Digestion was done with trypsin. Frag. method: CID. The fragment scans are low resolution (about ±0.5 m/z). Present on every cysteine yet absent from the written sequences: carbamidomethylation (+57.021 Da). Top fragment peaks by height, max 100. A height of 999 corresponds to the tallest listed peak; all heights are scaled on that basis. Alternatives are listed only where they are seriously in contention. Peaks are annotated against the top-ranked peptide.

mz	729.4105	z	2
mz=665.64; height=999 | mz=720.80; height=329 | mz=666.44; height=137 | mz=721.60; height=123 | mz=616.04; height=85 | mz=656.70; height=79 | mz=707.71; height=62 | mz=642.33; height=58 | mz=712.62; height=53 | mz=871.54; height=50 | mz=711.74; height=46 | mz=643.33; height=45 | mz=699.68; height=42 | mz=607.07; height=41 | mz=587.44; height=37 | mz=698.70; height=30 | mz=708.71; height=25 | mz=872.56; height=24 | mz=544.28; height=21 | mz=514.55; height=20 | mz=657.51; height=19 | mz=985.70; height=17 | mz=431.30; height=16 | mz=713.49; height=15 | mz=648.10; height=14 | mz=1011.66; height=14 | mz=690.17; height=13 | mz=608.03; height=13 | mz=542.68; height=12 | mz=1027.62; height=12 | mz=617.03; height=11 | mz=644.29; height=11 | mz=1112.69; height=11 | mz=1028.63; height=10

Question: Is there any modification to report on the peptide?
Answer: The answer is no.

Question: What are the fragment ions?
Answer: {"y5": 587.44, "b12++": 607.07, "prec-H2O++": 720.80, "b9": 871.54, "b9 M+1": 872.56}

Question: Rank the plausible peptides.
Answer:
1) GTVATGRVERGQVK - 99%

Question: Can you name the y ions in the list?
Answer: y5.

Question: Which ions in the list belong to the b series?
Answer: b9 and b12.

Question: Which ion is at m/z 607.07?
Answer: m/z 607.07 is labelled b12++, which refers to the first 12 residues (GTVATGRVERGQ), charge 2+.